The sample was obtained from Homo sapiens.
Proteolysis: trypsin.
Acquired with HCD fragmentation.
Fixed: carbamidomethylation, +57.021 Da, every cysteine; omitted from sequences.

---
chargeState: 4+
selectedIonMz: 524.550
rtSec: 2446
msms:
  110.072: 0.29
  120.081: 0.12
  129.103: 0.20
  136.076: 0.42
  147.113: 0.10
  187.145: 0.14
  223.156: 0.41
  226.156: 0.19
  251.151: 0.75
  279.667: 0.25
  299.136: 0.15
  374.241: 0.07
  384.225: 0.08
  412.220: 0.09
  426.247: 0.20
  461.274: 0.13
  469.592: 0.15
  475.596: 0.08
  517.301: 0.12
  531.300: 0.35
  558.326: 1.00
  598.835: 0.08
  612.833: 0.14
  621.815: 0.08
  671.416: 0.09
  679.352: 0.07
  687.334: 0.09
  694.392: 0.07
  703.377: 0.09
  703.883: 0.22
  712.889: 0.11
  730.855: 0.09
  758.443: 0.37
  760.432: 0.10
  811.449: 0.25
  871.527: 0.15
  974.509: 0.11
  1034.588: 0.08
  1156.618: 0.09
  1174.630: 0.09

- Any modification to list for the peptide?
  No, there is none to report.

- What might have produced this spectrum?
  HLPKTISFHYLSLPSNLK
P(correct): 99%

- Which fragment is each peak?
  110.072 = immonium H; 120.081 = immonium F; 129.103 = y1-H2O; 136.076 = immonium Y; 147.113 = y1; 223.156 = a2; 226.156 = internal PK; 251.151 = b2; 279.667 = y5^2+; 299.136 = internal PSN; 374.241 = y3; 412.220 = internal LPSN; 461.274 = y4; 475.596 = b12^3+; 531.300 = b9^2+; 558.326 = y5; 612.833 = b10^2+; 671.416 = y6; 703.377 = y12^2+; 703.883 = b12-H2O^2+; 712.889 = b12^2+; 758.443 = y7; 760.432 = b7-NH3; 871.527 = y8; 1034.588 = y9

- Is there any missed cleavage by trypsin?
  1 (after K4).